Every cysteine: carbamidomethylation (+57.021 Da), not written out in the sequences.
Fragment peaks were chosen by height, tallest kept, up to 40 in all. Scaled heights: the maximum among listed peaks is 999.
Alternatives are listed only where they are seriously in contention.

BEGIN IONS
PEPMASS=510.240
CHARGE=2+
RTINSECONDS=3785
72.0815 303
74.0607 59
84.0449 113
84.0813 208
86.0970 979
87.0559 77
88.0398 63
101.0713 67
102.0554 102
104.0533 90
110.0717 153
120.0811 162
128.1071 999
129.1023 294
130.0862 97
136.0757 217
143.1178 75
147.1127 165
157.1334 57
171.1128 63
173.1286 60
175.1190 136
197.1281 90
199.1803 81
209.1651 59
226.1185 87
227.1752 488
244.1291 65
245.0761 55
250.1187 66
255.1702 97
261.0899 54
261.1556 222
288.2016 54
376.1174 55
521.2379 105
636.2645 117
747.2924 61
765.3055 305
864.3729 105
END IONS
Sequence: (ac)-LVEDMENK (0.85); alternatively anything else (0.15)
PTMs: acetylation on the N-terminus
Elemental formula: C42H70N10O17S
Calculated monoisotopic mass: 1018.4641 Da
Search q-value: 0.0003
Source protein: F-actin-capping protein subunit beta (Capzb, P47757)
Observed mass: 1018.465 Da
Annotation: a1 128.1071, L/I immonium 86.0970, a2 227.1752, y6 765.3055, V immonium 72.0815, y1-H2O 129.1023, y2 261.1556, K-NH3 immonium 84.0813, y1 147.1127, y5 636.2645, E-H2O immonium 84.0449, y4 521.2379, y7 864.3729, E immonium 102.0554, y1-NH3 130.0862, b2 255.1702, M immonium 104.0533, N immonium 87.0559, y2-NH3 244.1291, D immonium 88.0398, y6-H2O 747.2924, int(EDM) 376.1174, int(ED) 245.0761, int(ME) 261.0899

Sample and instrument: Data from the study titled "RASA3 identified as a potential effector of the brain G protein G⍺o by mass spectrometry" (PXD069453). Origin (species): Mus musculus. Recorded for this sample: material: whole brain lysate immunoprecipitate; treatment: anti-Gαo IP, GDP; dose: 100 µM nucleotide; extract: gel plug in-gel tryptic digest. The protein sample was treated with trypsin for digestion. The instrument in this experiment was Q Exactive Plus; ions were fragmented by HCD.